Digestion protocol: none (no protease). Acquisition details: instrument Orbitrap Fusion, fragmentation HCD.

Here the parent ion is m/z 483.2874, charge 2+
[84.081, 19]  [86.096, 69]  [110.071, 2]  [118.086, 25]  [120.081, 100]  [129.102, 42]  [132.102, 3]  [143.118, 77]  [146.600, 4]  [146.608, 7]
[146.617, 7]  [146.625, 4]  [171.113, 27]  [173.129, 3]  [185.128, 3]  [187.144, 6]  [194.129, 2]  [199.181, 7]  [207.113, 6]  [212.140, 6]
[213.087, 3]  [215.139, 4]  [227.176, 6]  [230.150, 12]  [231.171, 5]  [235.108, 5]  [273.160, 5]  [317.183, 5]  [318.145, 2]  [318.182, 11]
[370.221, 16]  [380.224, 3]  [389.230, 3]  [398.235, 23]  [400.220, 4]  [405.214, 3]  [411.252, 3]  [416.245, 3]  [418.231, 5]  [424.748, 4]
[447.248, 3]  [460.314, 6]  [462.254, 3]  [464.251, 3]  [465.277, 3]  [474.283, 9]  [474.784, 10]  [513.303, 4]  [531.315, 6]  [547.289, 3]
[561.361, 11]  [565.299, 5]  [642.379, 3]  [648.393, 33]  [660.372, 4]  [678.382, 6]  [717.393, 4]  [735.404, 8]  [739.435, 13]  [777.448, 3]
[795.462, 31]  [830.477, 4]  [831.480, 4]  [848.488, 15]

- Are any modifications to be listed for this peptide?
  No, nothing to report.

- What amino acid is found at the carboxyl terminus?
  V, valine.

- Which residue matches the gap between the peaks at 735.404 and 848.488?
  The spacing of 113.084 matches leucine or isoleucine (L/I), whose residue mass is 113.084.

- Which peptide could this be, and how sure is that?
  GLFSTKTLV, confident

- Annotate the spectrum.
  120.08 imm. F, 143.12 a2, 86.10 imm. L/I, 648.39 y6, 795.46 y7, 171.11 b2, 118.09 y1, 398.24 y7(2+), 84.08 imm. K-NH3, 848.49 b8, 230.15 int. TK, 318.18 b3, 561.36 y5, 474.78 precursor-H2O(2+) isotope, 474.28 precursor-H2O(2+), 735.40 b7, 212.14 int. TK-H2O, 187.14 int. TL-CO, 207.11 int. FS-CO, 460.31 y4, 418.23 int. STKT, 235.11 int. FS, 317.18 int. STK, 231.17 y2, 831.48 b8-H2O isotope, 830.48 b8-H2O, 215.14 int. TL, 717.39 b7-H2O, 424.75 b8(2+), 777.45 y7-H2O, 464.25 int. FSTK, 405.21 b4, 389.23 y7-H2O(2+)

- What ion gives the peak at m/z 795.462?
  The peak at m/z 795.462 is y7: the last 7 residues (FSTKTLV), charge 1+.